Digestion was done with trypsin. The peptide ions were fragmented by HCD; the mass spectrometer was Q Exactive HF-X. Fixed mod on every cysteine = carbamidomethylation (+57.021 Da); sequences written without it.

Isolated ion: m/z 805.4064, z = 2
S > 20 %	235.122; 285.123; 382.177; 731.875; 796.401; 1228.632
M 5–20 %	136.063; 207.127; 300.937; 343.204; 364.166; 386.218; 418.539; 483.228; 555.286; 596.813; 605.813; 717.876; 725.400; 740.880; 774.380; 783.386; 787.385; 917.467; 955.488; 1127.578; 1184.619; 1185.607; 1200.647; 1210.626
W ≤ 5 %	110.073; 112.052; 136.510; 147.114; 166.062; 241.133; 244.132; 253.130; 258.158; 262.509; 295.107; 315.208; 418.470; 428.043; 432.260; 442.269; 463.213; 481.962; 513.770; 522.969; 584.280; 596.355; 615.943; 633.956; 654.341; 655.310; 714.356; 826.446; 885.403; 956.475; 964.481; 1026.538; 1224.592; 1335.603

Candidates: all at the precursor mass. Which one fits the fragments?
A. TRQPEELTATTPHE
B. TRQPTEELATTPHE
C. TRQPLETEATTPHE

Option C.

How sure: 99%
Marked peaks: 285.123 y2 | 382.177 y3 | 483.228 y4 | 584.280 y5 | 655.310 y6 | 885.403 y8 | 1224.592 y11 | 258.158 b2 | 386.218 b3 | 596.355 b5 | 725.400 b6 | 826.446 b7 | 955.488 b8 | 1026.538 b9 | 513.770 b9++ | 1127.578 b10 | 1228.632 b11 | 731.875 b13++ | 364.166 y3-H2O | 1335.603 y12-NH3 | 241.133 b2-NH3 | 555.286 b10-H2O++ | 1210.626 b11-H2O | 605.813 b11-H2O++ | 654.341 b12-H2O++ | 796.401 precursor-H2O++ | 207.127 internal-PH-CO | 235.122 internal-PH | 110.073 H immonium